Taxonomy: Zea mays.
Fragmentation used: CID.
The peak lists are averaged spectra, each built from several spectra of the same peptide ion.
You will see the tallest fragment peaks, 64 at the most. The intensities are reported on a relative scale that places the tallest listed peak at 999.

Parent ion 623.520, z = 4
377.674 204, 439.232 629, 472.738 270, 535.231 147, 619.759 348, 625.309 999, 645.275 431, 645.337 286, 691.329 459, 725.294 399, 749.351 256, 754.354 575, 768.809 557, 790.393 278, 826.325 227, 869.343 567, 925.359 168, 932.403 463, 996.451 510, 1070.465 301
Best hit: RQPGWESNSC(+57.02)GYHGDDGHLYR (confidence 90%)
Calculated monoisotopic mass: 2490.0520 Da
Explained intensity: 67%
Backbone bonds with an ion: 9 of 20
Residues whose order the peaks leave open: R1-G4, S7-N8, G11-Y12, G14-D16, G17-R21
Peak identities:
377.674 204 [b6(2+)], 439.232 629 [b4], 472.738 270 [?], 535.231 147 [y9(2+)], 619.759 348 [?], 625.309 999 [b5], 645.275 431 [y11(2+)], 645.337 286 [y5], 691.329 459 [?], 725.294 399 [y12(2+)], 749.351 256 [?], 754.354 575 [b6], 768.809 557 [y13(2+)], 790.393 278 [?], 826.325 227 [?], 869.343 567 [y15(2+)], 925.359 168 [y16-17(2+)], 932.403 463 [y8], 996.451 510 [?], 1070.465 301 [?]